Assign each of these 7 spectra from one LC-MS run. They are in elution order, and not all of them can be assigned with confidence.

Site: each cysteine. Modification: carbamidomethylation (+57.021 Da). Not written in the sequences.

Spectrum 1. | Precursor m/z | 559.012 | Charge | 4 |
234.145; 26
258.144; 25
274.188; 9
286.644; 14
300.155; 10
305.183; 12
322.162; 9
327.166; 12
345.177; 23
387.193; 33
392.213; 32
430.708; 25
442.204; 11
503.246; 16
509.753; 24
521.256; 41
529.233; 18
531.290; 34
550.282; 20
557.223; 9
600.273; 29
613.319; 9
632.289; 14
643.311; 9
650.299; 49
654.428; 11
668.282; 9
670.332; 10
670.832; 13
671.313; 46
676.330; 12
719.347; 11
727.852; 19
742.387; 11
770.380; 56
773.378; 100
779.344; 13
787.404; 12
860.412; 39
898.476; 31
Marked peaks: y2+ +SK at 234.145; y3+ +A at 305.183; y4+ +S at 392.213; y5+ +E at 521.256; y6+ +E at 650.299; y7+ +E at 779.344; y12++ at 668.282; b5+ at 529.233; b6+ +A at 600.273; b7+ +A at 671.313; b8+ +V at 770.380; b9+ +K at 898.476; b12++ +PTE at 613.319; b13++ +N at 670.332; b14++ +N(deam) at 727.852; y5-H2O+ at 503.246; y6-H2O+ at 632.289; a8+ at 742.387; PTENN(deam) internal at 557.223; b13++ 13C at 670.832
Proposed sequence: ADRDAAAVKPTENN(deam)EEESASK (low, 55%) or ADRDAAAVKPTEN(deam)NEEESASK (low, 40%)
The doubt is over which residue is modified.
Protein's organism: Mus musculus

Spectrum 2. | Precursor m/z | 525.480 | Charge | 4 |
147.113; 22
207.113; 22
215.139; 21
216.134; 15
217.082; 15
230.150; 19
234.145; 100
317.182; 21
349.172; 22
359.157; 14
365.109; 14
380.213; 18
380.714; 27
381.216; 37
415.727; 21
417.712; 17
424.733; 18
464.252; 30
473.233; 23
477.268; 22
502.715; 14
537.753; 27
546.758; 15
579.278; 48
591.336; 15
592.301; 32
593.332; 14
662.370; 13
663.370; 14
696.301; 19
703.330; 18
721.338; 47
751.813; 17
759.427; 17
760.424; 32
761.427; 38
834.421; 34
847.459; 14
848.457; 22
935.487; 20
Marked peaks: y1+ +K at 147.113; y2+ +S at 234.145; y3+ +D at 349.172; y4+ +K at 477.268; y6+ +ED at 721.338; y7+ +L at 834.421; y7++ at 417.712; y9++ +EE at 546.758; y12++ +N(-nh3)DS at 696.301; b2+ +KT at 230.150; b3+ +S at 317.182; b4+ +F at 464.252; b5+ +D at 579.278; y2-H2O+ at 216.134; y6-H2O+ at 703.330; y8-H2O++ at 473.233; y9-H2O++ at 537.753; y13-H2O++ at 751.813; SE internal at 217.082; DKD internal at 359.157
Proposed sequence: KTSFDEN(-nh3)DSEELEDKDSK (medium, 70%)

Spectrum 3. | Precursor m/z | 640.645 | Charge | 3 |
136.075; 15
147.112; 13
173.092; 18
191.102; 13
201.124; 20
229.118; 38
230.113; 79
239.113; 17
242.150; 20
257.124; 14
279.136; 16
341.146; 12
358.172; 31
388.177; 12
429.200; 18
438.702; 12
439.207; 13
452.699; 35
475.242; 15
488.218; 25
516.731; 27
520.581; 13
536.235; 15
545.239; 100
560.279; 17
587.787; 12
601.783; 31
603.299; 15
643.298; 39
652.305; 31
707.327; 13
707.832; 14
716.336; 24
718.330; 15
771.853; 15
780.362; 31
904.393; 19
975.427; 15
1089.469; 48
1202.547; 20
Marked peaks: y2+ +AT at 191.102; b2+ +HT at 239.113; b4+ +HV at 475.242; b5+ +Q at 603.299; b6+ +D at 718.330; b7++ +G at 388.177; b8+ +E at 904.393; b8++ at 452.699; b9+ +A at 975.427; b9++ at 488.218; b10++ +G at 516.731; b11+ +G at 1089.469; b11++ at 545.239; b12+ +I at 1202.547; b12++ at 601.783; b13++ +T at 652.305; b14++ +Q at 716.336; b15++ +Q at 780.362; y2-H2O+ at 173.092; y3-H2O+ at 230.113; b4-H2O++ at 229.118; b11-H2O++ at 536.235; b13-H2O++ at 643.298; b14-H2O++ at 707.327; b15-NH3++ at 771.853; QI internal at 242.150; QQ internal at 257.124; TQQ internal at 358.172; b14-H2O++ 13C at 707.832
Proposed sequence: HTHVQDGEAGGITQQIGAT (high, 99%)
Theoretical neutral mass: 1918.9133 Da; Cleavages seen: 14 of 18; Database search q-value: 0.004; Protein's organism: Mus musculus

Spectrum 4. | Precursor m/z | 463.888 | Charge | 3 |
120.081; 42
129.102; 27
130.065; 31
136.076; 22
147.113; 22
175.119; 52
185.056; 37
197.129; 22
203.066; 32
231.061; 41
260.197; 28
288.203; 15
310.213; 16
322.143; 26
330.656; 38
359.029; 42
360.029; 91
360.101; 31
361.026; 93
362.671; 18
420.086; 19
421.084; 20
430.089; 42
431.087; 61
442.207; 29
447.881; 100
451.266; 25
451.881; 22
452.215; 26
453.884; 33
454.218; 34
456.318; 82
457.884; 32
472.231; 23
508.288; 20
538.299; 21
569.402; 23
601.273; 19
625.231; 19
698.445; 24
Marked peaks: y1+ +R at 175.119; y2+ +I at 288.203; y3+ +Y at 451.266; y4+ +S at 538.299; b3+ +RWE at 472.231; b4+ +E(al) at 625.231; b3-H2O+ at 454.218; precursor-H2O+++ at 457.884; immonium Y at 136.076
Proposed sequence: RWEEVQSYIR plus an aluminium ion in place of three protons (+23.958 Da), site not determined (fairly high, 90%)
Protein's organism: Mus musculus

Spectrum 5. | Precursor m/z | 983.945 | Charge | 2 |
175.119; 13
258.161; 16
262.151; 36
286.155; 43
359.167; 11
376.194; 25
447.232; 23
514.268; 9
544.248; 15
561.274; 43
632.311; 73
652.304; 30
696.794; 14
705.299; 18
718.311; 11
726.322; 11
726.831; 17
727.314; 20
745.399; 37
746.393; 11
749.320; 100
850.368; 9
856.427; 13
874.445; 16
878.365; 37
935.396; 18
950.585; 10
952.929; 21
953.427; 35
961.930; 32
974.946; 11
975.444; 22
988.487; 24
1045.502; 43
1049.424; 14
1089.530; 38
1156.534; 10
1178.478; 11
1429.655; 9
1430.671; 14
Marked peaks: nothing assigned
Proposed sequence: no peptide assigned

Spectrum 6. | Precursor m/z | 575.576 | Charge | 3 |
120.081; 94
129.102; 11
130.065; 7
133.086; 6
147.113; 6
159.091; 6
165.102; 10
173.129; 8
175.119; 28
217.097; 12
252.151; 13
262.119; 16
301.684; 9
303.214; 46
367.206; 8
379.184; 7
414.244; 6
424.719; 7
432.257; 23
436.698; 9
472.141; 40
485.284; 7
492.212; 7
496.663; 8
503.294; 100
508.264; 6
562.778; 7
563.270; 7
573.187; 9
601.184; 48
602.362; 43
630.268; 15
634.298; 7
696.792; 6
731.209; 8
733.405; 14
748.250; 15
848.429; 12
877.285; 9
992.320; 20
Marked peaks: y1+ +R at 175.119; y2+ +K at 303.214; y3+ +E at 432.257; y4+ +A at 503.294; y4++ at 252.151; y5+ +V at 602.362; y5++ at 301.684; y6+ +M at 733.405; y6++ at 367.206; y7+ +D at 848.429; y7++ at 424.719; y9++ +FE at 562.778; y11++ +DE(al) at 696.792; b2+ +FN at 262.119; b5+ +ADE(al) at 601.184; b6+ +F at 748.250; b8+ +ED at 992.320; y3-H2O+ at 414.244; y4-H2O+ at 485.284; y10-H2O++ at 630.268; a5+ at 573.187; immonium F at 120.081
Proposed sequence: FNADEFEDMVAEKR, carrying an aluminium ion in place of three protons (+23.958 Da) at an undetermined site (fairly high, 90%)

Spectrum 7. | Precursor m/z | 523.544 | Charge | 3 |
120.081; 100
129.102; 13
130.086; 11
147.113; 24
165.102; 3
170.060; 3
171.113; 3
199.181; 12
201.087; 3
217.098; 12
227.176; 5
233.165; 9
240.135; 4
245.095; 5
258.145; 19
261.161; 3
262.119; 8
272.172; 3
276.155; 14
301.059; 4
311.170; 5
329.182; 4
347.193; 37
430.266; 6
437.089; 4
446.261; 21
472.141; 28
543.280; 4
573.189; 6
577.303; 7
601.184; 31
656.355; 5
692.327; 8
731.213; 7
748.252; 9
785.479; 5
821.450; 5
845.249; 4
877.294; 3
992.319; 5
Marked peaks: y1+ +K at 147.113; y2+ +E at 276.155; y3+ +A at 347.193; y4+ +V at 446.261; y5+ +M at 577.303; y6+ +D at 692.327; b2+ +FN at 262.119; b4+ +AD(al) at 472.141; b5+ +E at 601.184; b6+ +F at 748.252; b7+ +E at 877.294; b8+ +D at 992.319; y1-H2O+ at 129.102; y1-NH3+ at 130.086; y2-H2O+ at 258.145; y3-H2O+ at 329.182; b2-NH3+ at 245.095; a5+ at 573.189; VA internal at 171.113; AE internal at 201.087; immonium F at 120.081
Proposed sequence: FNADEFEDMVAEK and an aluminium ion in place of three protons (+23.958 Da), position not fixed by the fragments (fairly high, 90%)

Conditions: Biological source: Mus musculus. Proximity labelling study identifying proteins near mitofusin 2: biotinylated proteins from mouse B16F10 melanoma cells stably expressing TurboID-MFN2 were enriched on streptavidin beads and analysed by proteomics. Streptavidin bead pull-down of biotinylated proteins from TurboID-MFN2 expressing cells; LC-MS/MS on Q Exactive. Digested with trypsin. Recorded with HCD fragmentation (instrument: Q Exactive).